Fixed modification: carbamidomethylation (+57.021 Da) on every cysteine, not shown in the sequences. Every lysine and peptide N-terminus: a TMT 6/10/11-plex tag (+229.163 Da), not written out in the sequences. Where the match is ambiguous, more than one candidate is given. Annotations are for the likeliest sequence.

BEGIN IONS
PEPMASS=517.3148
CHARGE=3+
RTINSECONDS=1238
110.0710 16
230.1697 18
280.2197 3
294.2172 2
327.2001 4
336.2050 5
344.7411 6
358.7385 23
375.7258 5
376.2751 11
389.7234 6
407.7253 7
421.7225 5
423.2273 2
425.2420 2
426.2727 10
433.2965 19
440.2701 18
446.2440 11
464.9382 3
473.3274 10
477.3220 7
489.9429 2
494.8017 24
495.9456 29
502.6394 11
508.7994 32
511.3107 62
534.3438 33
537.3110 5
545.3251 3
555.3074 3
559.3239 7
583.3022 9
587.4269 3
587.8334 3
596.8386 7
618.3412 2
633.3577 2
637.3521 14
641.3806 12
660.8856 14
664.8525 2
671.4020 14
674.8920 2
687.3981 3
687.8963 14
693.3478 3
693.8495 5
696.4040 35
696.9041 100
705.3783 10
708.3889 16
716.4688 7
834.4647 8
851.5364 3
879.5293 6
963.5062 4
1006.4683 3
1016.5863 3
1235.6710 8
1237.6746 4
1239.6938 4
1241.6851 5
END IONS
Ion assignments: 511.3107: precursor-H2O³⁺, 534.3438: y3, 508.7994: b4²⁺, 358.7385: b2²⁺, 433.2965: y2, 440.2701: b3²⁺, 230.1697: tag ion, 110.0710: immonium H, 671.4020: y4, 376.2751: y1, 834.4647: y5, 559.3239: b5²⁺, 716.4688: b2, 879.5293: b3, 336.2050: y4²⁺, 963.5062: y6, 327.2001: y4-H2O²⁺, 851.5364: a3, 587.8334: b6²⁺, 587.4269: b1, 1016.5863: b4, 294.2172: b1²⁺
Putative peptide: KEYHTGK
Certainty: almost certain, 99%
Mods: only the fixed ones; Precursor mass error: -0.4 ppm; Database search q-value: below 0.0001

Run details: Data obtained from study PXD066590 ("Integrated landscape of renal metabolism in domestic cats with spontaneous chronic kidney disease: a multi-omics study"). Material from Felis catus was analysed. Protease: trypsin. Instrument: Orbitrap Fusion Lumos.